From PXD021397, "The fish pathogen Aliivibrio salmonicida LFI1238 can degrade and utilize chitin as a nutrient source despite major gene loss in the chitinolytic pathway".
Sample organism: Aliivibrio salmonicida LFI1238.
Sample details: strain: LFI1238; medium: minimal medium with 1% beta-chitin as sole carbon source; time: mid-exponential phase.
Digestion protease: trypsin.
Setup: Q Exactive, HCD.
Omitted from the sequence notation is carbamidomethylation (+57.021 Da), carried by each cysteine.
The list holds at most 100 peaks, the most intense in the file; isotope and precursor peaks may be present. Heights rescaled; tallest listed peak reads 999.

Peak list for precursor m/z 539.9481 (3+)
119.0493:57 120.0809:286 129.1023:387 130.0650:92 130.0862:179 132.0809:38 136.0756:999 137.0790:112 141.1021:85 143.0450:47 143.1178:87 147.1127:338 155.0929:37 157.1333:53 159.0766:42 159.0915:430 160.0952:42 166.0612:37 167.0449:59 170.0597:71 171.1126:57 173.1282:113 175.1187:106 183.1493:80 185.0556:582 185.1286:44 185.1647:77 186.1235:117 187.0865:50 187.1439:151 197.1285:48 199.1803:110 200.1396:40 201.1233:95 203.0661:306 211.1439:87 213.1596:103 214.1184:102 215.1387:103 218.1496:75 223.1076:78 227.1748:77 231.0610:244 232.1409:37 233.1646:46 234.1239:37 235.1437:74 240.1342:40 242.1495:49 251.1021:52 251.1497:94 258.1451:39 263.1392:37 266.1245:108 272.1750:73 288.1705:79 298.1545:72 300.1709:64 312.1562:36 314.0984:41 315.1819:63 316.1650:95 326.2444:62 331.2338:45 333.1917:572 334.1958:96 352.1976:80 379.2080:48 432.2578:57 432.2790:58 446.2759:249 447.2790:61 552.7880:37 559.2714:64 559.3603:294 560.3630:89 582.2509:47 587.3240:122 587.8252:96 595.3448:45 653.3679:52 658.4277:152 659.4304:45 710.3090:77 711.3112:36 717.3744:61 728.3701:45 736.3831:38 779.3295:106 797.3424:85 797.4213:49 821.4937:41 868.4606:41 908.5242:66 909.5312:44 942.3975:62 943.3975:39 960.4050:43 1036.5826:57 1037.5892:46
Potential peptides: {"DDTLHQSYVLLWK": 0.99}
Cleavages seen: 10 of 12
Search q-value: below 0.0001
Explained peaks: 136.0756 imm Y, 333.1917 y2, 159.0915 imm W, 129.1023 y1-H2O, 147.1127 y1, 203.0661 a2, 559.3603 y4, 446.2759 y3, 231.0610 b2, 130.0862 y1-NH3, 658.4277 y5, 187.1439 TL-CO internal, 587.3240 y9++, 137.0790 imm Y 13C, 199.1803 LL-CO internal, 266.1245 HQ internal, 779.3295 b7-H2O, 215.1387 TL internal, 213.1596 VL internal, 587.8252 y9++ 13C, 334.1958 y2 13C, 316.1650 y2-NH3, 251.1497 LH internal, 560.3630 y4 13C, 797.3424 b7, 352.1976 TLH internal, 223.1076 SY-CO internal, 227.1748 LL internal, 185.1647 VL-CO internal, 710.3090 b6, 235.1437 YV-CO internal, 272.1750 LW-CO internal, 908.5242 y7, 300.1709 LW internal, 315.1819 y2-H2O, 326.2444 VLL internal, 942.3975 b8-H2O, 447.2790 y3 13C, 1036.5826 y8, 251.1021 SY internal, 379.2080 LHQ internal, 197.1285 TL-H2O internal, 582.2509 b5, 1037.5892 y8 13C, 659.4304 y5 13C, 909.5312 y7 13C, 960.4050 b8, 160.0952 imm W 13C, 314.0984 b3-H2O, 821.4937 y6, 943.3975 b8-H2O 13C, 263.1392 YV internal, 711.3112 b6 13C
Likely also present: KVDTDYSYVNVAAMYTLAK (4+, m/z 538.77): 218.1496 y2, 331.2338 y3, 432.2790 y4, 559.2714 b5, 595.3448 y5, 797.4213 y7, 868.4606 y8